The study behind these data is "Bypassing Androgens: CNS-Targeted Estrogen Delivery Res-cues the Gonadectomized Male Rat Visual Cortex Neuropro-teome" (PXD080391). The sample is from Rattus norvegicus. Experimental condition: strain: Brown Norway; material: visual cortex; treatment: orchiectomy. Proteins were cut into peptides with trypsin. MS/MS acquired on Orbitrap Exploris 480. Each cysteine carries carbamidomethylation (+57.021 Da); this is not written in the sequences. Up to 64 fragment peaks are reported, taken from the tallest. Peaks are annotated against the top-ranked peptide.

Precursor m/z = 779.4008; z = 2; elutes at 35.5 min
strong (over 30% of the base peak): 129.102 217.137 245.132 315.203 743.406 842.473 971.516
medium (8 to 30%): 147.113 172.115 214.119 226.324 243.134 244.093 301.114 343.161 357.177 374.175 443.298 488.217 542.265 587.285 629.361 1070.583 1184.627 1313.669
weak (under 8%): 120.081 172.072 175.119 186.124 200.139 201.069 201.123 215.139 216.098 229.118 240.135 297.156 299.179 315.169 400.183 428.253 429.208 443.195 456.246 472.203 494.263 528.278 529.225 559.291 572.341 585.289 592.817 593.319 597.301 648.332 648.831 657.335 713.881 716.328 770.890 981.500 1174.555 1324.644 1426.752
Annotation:
147.113	y1 +K
315.203	y3 +PA
443.298	y4 +K
572.341	y5 +E
629.361	y6 +G
743.406	y7 +N
842.473	y8 +V
971.516	y9 +E
1070.583	y10 +V
1184.627	y11 +N
592.817	y11^2
1313.669	y12 +E
657.335	y12^2
1426.752	y13 +L
713.881	y13^2
245.132	b2 +ML
374.175	b3 +E
488.217	b4 +N
587.285	b5 +V
716.328	b6 +E
129.102	y1-18
200.139	y2-18
201.123	y2-17
648.332	y12-18^2
648.831	y12-17^2
217.137	a2
559.291	a5
770.890	parent-17^2
172.072	NG internal
186.124	NV-28 internal
214.119	NV internal
215.139	LE-28 internal
216.098	EN-28 internal
229.118	VE internal
243.134	LE internal
244.093	EN internal
297.156	GEK-18 internal
301.114	NGE internal
315.169	GEK internal
343.161	ENV internal
357.177	LEN internal
400.183	EVNG internal
429.208	NGEK internal
456.246	LENV internal
472.203	ENVE internal
593.319	y11^2 13C
Sequence: MLENVEVNGEKPAK
Assignment confidence: very strong
Competing matches: none
Mods: none; Calculated monoisotopic mass: 1556.7868 Da; Error: +0.1 ppm; Intensity explained: 89%; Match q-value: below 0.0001; Observed mass: 1556.787 Da; Residues whose order the peaks leave open: P12-A13